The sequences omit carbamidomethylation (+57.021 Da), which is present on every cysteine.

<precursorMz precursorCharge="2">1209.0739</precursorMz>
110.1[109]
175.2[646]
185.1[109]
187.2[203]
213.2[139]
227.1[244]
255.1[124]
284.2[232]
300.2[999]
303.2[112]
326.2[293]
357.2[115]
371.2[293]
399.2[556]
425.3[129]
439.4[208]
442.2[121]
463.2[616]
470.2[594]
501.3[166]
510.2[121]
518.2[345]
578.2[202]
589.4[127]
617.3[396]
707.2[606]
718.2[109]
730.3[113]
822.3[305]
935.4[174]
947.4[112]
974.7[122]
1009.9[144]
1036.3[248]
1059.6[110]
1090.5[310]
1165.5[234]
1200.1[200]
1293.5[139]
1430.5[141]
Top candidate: DALVAFLEQHQETLDEDCKR - 99%
Theoretical neutral mass: 2416.1329 Da
Error: +0.1 ppm
Matched intensity: 71%
Bonds covered: 16 of 19
Ion assignments:
110.1: Imm-H
175.2: y1+
300.2: b3+
303.2: y2+
371.2: a4+
399.2: b4+
442.2: a5+
463.2: y3+
470.2: b5+
578.2: y4+
589.4: a6+
617.3: b6+
707.2: y5+
730.3: b7+
822.3: y6+
935.4: y7+
974.7: y15++
1009.9: y16++
1036.3: y8+
1059.6: y17++
1165.5: y9+
1200.1: p-H2O++
1293.5: y10+
1430.5: y11+

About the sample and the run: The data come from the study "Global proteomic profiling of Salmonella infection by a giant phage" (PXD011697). The biological material was derived from Salmonella phage SPN3US. Sample details: material: cells; medium: M9CA medium with glucose. Proteins were proteolysed with trypsin. The mass spectrometer used for acquisition was Orbitrap Fusion Lumos. Fragments were measured at unit resolution, so match them within 0.5 m/z.